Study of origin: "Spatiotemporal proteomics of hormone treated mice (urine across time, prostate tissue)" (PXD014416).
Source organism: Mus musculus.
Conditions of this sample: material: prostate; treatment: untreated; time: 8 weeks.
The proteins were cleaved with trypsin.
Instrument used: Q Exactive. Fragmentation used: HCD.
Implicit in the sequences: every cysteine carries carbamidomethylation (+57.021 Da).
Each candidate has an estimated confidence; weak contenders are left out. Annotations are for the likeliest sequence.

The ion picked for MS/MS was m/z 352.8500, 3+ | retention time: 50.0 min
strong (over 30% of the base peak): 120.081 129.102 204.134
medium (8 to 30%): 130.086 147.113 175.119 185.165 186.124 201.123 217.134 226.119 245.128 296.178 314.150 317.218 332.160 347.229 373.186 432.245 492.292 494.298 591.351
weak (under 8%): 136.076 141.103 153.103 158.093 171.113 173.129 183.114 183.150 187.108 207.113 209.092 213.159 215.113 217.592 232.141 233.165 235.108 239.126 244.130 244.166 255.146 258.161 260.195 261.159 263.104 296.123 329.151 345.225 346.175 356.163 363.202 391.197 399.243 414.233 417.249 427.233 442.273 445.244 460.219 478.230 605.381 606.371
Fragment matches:
147.113	y1
204.134	y2
317.218	y3
432.245	y4
244.130	b2
391.197	b3
478.230	b4
129.102	y1-H2O
130.086	y1-NH3
186.124	y2-H2O
187.108	y2-NH3
414.233	y4-H2O
226.119	b2-H2O
373.186	b3-H2O
460.219	b4-H2O
363.202	a3
171.113	int LG
207.113	int FS-CO
235.108	int FS
263.104	int FD
120.081	F immonium
Peptide candidates: {"DKFSFDLGK": "99%"}
Molecular formula: C49H73N11O15
Source protein: Peptidyl-prolyl cis-trans isomerase FKBP4 (Fkbp4, P30416)
Location: 75-83
Taxon: Mus musculus
Neutral mass: 1055.528 Da
Residues the ladder does not order: D1-K2